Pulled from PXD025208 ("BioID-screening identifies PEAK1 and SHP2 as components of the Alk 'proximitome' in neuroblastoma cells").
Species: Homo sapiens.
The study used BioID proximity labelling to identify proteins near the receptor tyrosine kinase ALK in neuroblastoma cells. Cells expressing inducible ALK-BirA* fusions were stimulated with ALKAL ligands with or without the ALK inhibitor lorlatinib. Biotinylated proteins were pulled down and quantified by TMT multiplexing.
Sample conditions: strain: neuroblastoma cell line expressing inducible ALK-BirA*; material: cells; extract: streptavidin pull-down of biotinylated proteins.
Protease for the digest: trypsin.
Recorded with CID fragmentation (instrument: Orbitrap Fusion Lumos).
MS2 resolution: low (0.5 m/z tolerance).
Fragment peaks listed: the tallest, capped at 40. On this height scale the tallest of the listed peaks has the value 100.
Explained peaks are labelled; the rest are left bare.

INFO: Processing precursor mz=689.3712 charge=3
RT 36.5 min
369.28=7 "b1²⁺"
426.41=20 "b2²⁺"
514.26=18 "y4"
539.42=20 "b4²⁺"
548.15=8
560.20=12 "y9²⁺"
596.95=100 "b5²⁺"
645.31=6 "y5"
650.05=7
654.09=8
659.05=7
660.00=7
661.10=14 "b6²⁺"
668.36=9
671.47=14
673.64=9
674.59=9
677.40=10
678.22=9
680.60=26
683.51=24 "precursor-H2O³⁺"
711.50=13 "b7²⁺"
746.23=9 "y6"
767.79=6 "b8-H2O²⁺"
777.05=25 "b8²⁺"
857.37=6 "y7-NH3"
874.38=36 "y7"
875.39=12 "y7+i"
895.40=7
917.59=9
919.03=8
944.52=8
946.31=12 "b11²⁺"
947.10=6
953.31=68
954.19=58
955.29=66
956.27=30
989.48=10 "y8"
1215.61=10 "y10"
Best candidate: (+304.21)-K(+304.21)NPEDQTMPQNR - secure, 99%
PTMs: a TMTpro tag on the N-terminus and a TMTpro tag on K1; Elemental formula: C74[13C]14H146N22[15N]4O28S; Calculated monoisotopic mass: 2065.0872 Da; Explained intensity: 49%; Bond coverage: 9 of 11; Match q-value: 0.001; Protein match: Serine protease FAM111A (FAM111A, Q96PZ2); Organism: Homo sapiens; Neutral mass: 2065.092 Da